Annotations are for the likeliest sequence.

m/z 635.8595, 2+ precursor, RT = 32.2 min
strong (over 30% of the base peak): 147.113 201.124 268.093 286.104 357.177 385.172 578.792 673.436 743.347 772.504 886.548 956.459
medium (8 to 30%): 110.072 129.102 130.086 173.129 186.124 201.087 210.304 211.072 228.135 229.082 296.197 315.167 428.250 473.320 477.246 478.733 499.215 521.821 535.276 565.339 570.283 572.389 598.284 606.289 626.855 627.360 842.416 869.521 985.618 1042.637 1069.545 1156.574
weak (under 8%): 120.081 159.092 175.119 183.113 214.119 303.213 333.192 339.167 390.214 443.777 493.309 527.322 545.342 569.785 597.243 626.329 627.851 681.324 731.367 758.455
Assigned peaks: 147.113 = y1; 303.213 = y2; 473.320 = y4; 572.389 = y5; 673.436 = y6; 772.504 = y7; 886.548 = y8; 443.777 = y8++; 985.618 = y9; 493.309 = y9++; 1042.637 = y10; 521.821 = y10++; 565.339 = y11++; 229.082 = b2; 286.104 = b3; 385.172 = b4; 499.215 = b5; 598.284 = b6; 129.102 = y1-H2O; 130.086 = y1-NH3; 869.521 = y8-NH3; 211.072 = b2-H2O; 268.093 = b3-H2O; 681.324 = b7-H2O; 201.087 = a2; 357.177 = a4; 626.855 = prec-H2O++; 173.129 = VT-CO internal; 183.113 = VT-H2O internal; 186.124 = VN-CO internal; 201.124 = VT internal; 214.119 = VN internal; 315.167 = NVT internal; 627.360 = prec-H2O++ isotope
Possible peptides:
1) [+26.0157]-DSGVNVTVGLRK | 90%
PTMs: an acetaldehyde adduct on the N-terminus; Calculated mass: 1269.7041 Da; Error: +0.3 ppm; Intensity explained: 67%; Bonds covered: 10 of 11; Taxon: Cupriavidus necator; Order not fixed by the main ion series: G9-L10

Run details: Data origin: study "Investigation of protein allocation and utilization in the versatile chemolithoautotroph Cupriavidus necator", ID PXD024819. The sample derives from Cupriavidus necator H16. Conditions of this sample: strain: H16 (DSM 428); genome: GCA_000009285.2; material: whole cells; setting: chemostat steady state; medium: minimal medium, ammonium limitation (fructose carbon source); dilution rate: 0.25 per hour. For digestion, trypsin was used. Spectra were recorded on Q Exactive HF using HCD fragmentation.